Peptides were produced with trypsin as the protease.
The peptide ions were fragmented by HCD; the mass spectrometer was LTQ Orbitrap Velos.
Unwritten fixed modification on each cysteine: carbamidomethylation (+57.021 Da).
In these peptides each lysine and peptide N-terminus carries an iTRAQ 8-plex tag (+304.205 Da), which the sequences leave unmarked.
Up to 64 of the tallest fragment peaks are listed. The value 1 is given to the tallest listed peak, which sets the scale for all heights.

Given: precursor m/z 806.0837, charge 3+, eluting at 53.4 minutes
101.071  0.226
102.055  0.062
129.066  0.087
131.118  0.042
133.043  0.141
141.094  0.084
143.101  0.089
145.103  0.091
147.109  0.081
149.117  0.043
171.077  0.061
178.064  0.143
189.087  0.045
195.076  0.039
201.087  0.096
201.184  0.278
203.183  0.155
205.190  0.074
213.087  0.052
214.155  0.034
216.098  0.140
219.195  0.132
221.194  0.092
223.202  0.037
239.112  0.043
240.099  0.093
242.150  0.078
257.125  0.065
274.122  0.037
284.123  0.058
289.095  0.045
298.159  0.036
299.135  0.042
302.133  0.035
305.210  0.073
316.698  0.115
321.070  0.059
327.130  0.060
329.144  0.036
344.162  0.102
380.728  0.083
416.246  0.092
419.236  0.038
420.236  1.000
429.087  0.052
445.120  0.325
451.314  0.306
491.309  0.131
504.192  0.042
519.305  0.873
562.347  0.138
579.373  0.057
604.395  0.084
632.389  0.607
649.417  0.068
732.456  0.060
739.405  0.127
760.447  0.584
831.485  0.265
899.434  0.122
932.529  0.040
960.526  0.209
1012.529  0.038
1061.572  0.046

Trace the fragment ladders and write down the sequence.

A neutral mass of 2415.229 Da follows from the precursor at m/z 806.0837 with charge 3+.

From a start of water plus a proton (19.018), the y ions read from the C-terminal end:
y1 451.314: +432.296 = K(+304.21)
y2 579.373: +128.059 = Q
y3 739.405: +160.032 = C(+57.02)
y4 899.434: +160.029 = C(+57.02)
The last y ion falls 1516.80 short of MH+, which corresponds to an unassigned stretch

From the N-terminus, the b series, with one proton (1.007) as its origin:
b1 420.236: +419.229 = D with the terminal +304.21
b2 519.305: +99.069 = V
b3 632.389: +113.084 = L/I
b4 760.447: +128.058 = Q
b5 831.485: +71.038 = A
b6 960.526: +129.041 = E
b7 1061.572: +101.046 = T

Across the two ladders, b 1061.572 to the complement of y 899.434: 456.24 = an unassigned stretch

Partial sequence: DVLQAET<gap 456.24>CCQK. L stands for leucine or isoleucine, which have the same mass.

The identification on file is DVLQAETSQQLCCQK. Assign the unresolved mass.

Gap 456.24 -> SQQL (456.233)
The peptide's calculated mass is 2415.235 Da.

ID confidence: 0.99
Fragment annotation: {"immonium Q": 101.07, "immonium E": 102.06, "immonium C(cam)": 133.04, "int TS-H2O": 171.08, "int TS": 189.09, "int AE": 201.09, "int LQ-CO": 214.16, "int SQ": 216.10, "int LQ": 242.15, "int QQ": 257.13, "int LC": 274.12, "int AET-H2O": 284.12, "int CQ": 289.10, "int AET": 302.13, "tag ion": 305.21, "int CC": 321.07, "int QAE": 329.14, "b1": 420.24, "y1": 451.31, "a2": 491.31, "b2": 519.31, "y2-NH3": 562.35, "y2": 579.37, "a3": 604.40, "b3": 632.39, "a4": 732.46, "y3": 739.41, "b4": 760.45, "b5": 831.49, "y4": 899.43, "a6": 932.53, "b6": 960.53, "b7": 1061.57}